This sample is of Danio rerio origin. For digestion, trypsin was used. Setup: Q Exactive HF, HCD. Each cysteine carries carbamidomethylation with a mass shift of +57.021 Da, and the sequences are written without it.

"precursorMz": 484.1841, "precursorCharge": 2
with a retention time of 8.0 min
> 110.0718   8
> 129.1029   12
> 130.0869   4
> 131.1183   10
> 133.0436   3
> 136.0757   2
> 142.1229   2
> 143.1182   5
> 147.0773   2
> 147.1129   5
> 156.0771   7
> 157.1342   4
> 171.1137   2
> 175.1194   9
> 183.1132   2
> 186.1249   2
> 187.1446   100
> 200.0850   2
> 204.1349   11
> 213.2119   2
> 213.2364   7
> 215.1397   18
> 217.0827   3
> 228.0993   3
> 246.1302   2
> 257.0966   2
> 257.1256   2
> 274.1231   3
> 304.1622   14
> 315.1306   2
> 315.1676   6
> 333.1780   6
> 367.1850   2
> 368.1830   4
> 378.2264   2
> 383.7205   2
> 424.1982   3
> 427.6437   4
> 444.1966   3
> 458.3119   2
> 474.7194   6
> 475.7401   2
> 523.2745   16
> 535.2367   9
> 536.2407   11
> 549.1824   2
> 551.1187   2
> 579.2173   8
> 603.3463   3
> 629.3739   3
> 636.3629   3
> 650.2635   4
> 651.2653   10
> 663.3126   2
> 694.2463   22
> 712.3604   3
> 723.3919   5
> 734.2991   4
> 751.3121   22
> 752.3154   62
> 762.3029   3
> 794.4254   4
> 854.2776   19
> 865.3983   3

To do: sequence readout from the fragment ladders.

With m/z 484.1841 and charge 2+, the precursor has a neutral mass of 966.354 Da.

Beginning at water plus a proton (19.018), read the y ions from the C-terminus:
y1 175.1194: +156.1016 = R
y2 304.1622: +129.0428 = E
y4 579.2173: +275.0551 = possibly C(+57.02) + D (order not shown)
y5 694.2463: +115.0290 = D
y6 854.2776: +160.0313 = C(+57.02)
Beyond the last y ion, up to the whole peptide (MH+): 113.08 = L/I

b series (read from the N-terminus; start 1.007, a proton):
b2 274.1231: +273.1158 = possibly C(+57.02) + L/I, or S + W (order not shown)
b4 549.1824: +275.0593 = possibly C(+57.02) + D (order not shown)
MH+ - H2O - last b ion: 400.17 = an unread stretch

Joining the ladders at b 549.1824 and y 579.2173: 160.03 = C(+57.02)
Joining the ladders at b 549.1824 and y 304.1622: 115.02 = D

Assigned peptide LCDCDER, theoretical mass 966.354 Da. Caveat: nothing in these steps tells L from I.

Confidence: 99%
Labelled peaks:
immonium C(cam)	133.0436
y1	175.1194
a2	246.1302
b2	274.1231
y2	304.1622
y6²⁺	427.6437
b4	549.1824
y4	579.2173
y5	694.2463
y6	854.2776
Likely also present: TLTDSDEGK, charge 2, m/z 483.22; its peaks: y1 147.1129, y2 204.1349, b2 215.1397, y3 333.1780, y5 535.2367, y6 650.2635, y7 751.3121